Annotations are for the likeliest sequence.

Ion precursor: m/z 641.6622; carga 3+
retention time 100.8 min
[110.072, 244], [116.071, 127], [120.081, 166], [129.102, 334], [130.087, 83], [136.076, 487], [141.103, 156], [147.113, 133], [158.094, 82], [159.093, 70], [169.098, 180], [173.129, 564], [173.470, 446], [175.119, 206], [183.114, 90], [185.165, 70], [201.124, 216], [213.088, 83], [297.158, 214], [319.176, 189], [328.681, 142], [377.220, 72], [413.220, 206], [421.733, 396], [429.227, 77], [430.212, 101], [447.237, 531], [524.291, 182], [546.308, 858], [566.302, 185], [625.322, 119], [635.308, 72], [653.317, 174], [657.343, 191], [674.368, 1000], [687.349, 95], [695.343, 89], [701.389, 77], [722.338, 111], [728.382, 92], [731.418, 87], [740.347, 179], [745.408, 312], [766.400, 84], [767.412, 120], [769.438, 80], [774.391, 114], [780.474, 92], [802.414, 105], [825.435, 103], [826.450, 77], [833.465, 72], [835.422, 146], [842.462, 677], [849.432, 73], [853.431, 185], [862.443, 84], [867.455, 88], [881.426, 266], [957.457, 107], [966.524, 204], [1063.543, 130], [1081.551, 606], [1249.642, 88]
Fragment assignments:
m/z 110.07: imm H
m/z 158.09: y1-NH3
m/z 159.09: imm W
m/z 173.13: a2
m/z 175.12: y1
m/z 183.11: b2-H2O
m/z 201.12: b2
m/z 297.16: internal PAQ
m/z 319.18: y3
m/z 328.68: y6-H2O²⁺
m/z 413.22: y8-NH3²⁺
m/z 421.73: y8²⁺
m/z 429.23: y4-H2O
m/z 430.21: y4-NH3
m/z 447.24: y4
m/z 524.29: internal PAQVQ
m/z 546.31: y5
m/z 625.32: b11²⁺
m/z 635.31: b5-H2O
m/z 653.32: b5
m/z 657.34: y6-NH3
m/z 674.37: y6
m/z 722.34: b6-H2O
m/z 728.38: y7-NH3
m/z 740.35: b6
m/z 745.41: y7
m/z 825.44: y8-NH3
m/z 835.42: b7-H2O
m/z 842.46: y8
m/z 853.43: b7
m/z 966.52: b8
m/z 1063.54: b9-H2O
m/z 1081.55: b9
m/z 1249.64: b11
Possible sequences:
1. SIWEHSLLDPAQVQSGR | very high, 99%
Modifications: none | Calculated mass: 1921.9646 Da | Precursor mass error: +0.1 ppm | Share of listed intensity explained: 67% | Cleavages seen: 12 of 16 | Taxon: Homo sapiens | Measured neutral mass: 1921.965 Da | Peptide ends: one end was not made by the enzyme | Order not fixed by the main ion series: S1-I2, W3-H5, S15-G16

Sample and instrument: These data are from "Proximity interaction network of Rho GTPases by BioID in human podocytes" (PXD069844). Material from Homo sapiens was analysed. Conditions of this sample: material: immortalized podocytes, streptavidin pulldown; treatment: BioID bait Rac1; genotype: nucleotide-free mutant. Proteins were proteolysed with trypsin. Analysis was carried out on Orbitrap Fusion.